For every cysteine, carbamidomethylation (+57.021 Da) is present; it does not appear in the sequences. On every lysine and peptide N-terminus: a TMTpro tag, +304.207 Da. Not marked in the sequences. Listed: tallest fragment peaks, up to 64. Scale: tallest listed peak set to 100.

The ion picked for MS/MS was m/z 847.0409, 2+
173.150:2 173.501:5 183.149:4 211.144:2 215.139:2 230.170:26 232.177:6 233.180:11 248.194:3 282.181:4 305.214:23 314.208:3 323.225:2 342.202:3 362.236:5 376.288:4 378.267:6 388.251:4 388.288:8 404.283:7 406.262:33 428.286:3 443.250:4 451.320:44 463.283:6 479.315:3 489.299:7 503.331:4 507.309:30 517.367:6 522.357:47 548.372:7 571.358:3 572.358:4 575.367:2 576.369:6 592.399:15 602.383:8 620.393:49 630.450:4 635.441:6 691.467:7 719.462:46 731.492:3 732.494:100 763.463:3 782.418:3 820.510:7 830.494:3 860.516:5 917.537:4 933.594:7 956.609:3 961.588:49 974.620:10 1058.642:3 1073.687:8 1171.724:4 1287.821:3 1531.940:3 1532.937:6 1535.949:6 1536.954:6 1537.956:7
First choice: TTLVELPIAK
P(correct): 0.99
Close rivals: none found
Molecular formula: C66[13C]14H139N13[15N]4O21
Calculated mass: 1692.0683 Da
Share of listed intensity explained: 75%
Bond coverage: 8 of 9
Observed mass: 1692.067 Da
Order not fixed by the main ion series: E5-L6
Identified fragments: 451.320 -> y1 +K | 522.357 -> y2 +A | 635.441 -> y3 +I | 732.494 -> y4 +P | 974.620 -> y6 +EL | 1073.687 -> y7 +V | 1287.821 -> y9 +TL | 406.262 -> b1 +T | 507.309 -> b2 +T | 620.393 -> b3 +L | 719.462 -> b4 +V | 961.588 -> b6 +EL | 1058.642 -> b7 +P | 1171.724 -> b8 +I | 956.609 -> y6-18 | 489.299 -> b2-18 | 602.383 -> b3-18 | 830.494 -> b5-18 | 378.267 -> a1 | 479.315 -> a2 | 592.399 -> a3 | 691.467 -> a4 | 933.594 -> a6 | 183.149 -> int LP-28 | 211.144 -> int LP | 215.139 -> int TL | 282.181 -> int PIA | 314.208 -> int TLV | 342.202 -> int LVE | 443.250 -> int TLVE | 305.214 -> intact tag

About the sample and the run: This sample is of Rattus norvegicus origin. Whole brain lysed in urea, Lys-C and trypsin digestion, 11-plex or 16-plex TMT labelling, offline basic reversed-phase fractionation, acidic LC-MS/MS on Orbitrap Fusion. Conditions of this sample: material: whole brain. Proteolytic enzyme: trypsin. The mass spectrometer used was Orbitrap Fusion, with HCD as the fragmentation method.